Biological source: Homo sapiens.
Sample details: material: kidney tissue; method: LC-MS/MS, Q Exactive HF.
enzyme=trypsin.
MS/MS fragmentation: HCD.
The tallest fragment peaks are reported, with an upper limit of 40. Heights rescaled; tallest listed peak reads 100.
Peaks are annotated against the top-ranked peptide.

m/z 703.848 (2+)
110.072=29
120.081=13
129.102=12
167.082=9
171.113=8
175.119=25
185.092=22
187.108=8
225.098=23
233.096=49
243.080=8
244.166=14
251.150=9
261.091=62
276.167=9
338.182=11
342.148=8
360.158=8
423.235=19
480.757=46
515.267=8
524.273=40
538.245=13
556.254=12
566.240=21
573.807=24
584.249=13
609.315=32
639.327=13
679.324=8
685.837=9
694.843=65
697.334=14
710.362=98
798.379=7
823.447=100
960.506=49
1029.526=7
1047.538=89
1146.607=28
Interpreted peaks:
* 823.447 = y6
* 710.362 = y5
* 1047.538 = y8
* 694.843 = parent-H2O++
* 261.091 = b2
* 233.096 = a2
* 960.506 = y7
* 480.757 = y7++
* 524.273 = y8++
* 609.315 = y4
* 110.072 = immonium H
* 1146.607 = y9
* 175.119 = y1
* 573.807 = y9++
* 225.098 = internal SH
* 566.240 = b5-H2O
* 423.235 = y3
* 697.334 = b6
* 120.081 = immonium F
* 639.327 = y10++
* 584.249 = b5
* 556.254 = a5
* 338.182 = internal SHL
* 251.150 = internal HL
* 276.167 = y2
* 360.158 = b3
* 243.080 = b2-H2O
* 515.267 = y8-H2O++
* 679.324 = b6-H2O
* 342.148 = b3-H2O
* 187.108 = internal VS
* 798.379 = b7
* 1029.526 = y8-H2O
Rank 1: EMVSHLTWFTR
Reliability: 0.99
Theoretical neutral mass: 1405.6813 Da; Share of listed intensity explained: 92%; Cleavages seen: 10 of 10; Protein's organism: Homo sapiens; Observed mass: 1405.681 Da